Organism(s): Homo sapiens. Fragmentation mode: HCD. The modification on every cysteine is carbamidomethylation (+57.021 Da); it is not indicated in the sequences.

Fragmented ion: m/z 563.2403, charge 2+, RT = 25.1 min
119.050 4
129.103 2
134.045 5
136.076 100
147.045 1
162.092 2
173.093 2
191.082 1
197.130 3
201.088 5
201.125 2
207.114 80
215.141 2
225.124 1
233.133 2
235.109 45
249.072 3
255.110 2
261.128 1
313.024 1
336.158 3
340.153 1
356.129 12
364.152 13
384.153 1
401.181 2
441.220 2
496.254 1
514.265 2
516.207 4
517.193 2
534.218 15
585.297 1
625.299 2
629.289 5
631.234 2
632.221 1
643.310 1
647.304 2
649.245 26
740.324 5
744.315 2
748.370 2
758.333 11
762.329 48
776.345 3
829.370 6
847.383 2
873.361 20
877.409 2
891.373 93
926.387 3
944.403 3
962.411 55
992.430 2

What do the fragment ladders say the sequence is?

A neutral mass of 1124.466 Da follows from the precursor at m/z 563.2403 with charge 2+.

Take water plus a proton (19.018) as the start and read the y series from the C-terminus:
y1 134.045: +115.027 = D
y2 249.072: +115.027 = D
y4 534.218: +285.146 = tentatively E + R, or V + W, order unknown
y5 649.245: +115.027 = D
y6 762.329: +113.084 = L/I
y7 891.373: +129.044 = E
y8 962.411: +71.038 = A
Remainder from the last y ion to MH+: 163.06 = Y

Starting from a proton (1.007), the b series reads from the N-terminus:
b2 235.109: +234.102 = tentatively A + Y, or F + S, or H + P, order unknown
b3 364.152: +129.043 = E
b? 748.370: +384.218 = a gap of unknown composition
b? 877.409: +129.039 = E
b? 992.430: +115.021 = D
Last b -> MH+ - H2O (whole peptide): 115.03 = D

Between the cleavages of b 748.370 and y 534.218, by the precursor mass: 156.11 = R

With a calculated mass of 1124.462 Da, YAELDREDD is the matched peptide. The mass differences alone cannot distinguish L from I.

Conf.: high, 99%
Assigned peaks:
mz,ion
134.05,y1
136.08,imm(Y)
173.09,internal-AE-28
201.09,internal-AE
207.11,a2
235.11,b2
249.07,y2
336.16,a3
364.15,b3
401.18,internal-DRE
514.27,internal-ELDR
516.21,y4-18
517.19,y4-17
534.22,y4
631.23,y5-18
632.22,y5-17
649.25,y5
744.32,y6-18
748.37,b6
762.33,y6
873.36,y7-18
877.41,b7
891.37,y7
944.40,y8-18
962.41,y8
992.43,b8